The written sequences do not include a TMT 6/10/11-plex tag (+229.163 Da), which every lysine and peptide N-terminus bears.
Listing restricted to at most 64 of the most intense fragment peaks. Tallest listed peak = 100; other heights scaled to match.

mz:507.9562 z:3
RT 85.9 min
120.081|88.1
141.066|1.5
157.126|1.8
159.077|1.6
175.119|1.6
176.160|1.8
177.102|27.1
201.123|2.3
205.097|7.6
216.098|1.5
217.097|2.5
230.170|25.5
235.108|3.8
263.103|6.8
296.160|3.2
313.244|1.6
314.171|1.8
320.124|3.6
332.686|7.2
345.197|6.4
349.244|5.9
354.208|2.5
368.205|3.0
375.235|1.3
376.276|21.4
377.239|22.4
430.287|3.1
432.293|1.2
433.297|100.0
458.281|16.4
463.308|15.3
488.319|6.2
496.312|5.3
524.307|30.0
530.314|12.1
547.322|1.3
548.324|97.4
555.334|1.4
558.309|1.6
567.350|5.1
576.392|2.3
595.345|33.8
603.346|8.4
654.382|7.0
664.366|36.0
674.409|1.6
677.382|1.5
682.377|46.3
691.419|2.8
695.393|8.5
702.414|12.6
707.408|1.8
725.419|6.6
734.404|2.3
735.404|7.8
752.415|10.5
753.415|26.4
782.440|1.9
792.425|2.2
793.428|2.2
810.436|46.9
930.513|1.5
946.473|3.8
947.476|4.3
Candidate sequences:
1. DIPFEDLSK, 0.99
Mods: only the fixed ones
Elemental formula: C64[13C]8H114N12[15N]2O21
Calculated mass: 1520.8492 Da
Error: -1.6 ppm
Bonds covered: 7 of 8
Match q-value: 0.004
Neutral mass: 1520.847 Da
Residues whose order the peaks leave open: F4-E5
Matched peaks:
120.081 → immonium F
230.170 → cleaved tag
376.276 → y1
458.281 → b2
463.308 → y2
345.197 → b1
947.476 → b6 isotope
946.473 → b6
430.287 → a2
691.419 → y4
576.392 → y3
555.334 → b3

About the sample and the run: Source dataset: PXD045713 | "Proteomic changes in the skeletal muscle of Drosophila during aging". Sample from Drosophila melanogaster. Sample conditions: run type: fraction series; strain: w1118; material: thorax (skeletal muscle), male; mixed conditions: age 1 week and 8 weeks; fraction: 12. Peptides were generated by digestion with trypsin. The measurements used Orbitrap Fusion as the mass spectrometer and HCD for fragmentation.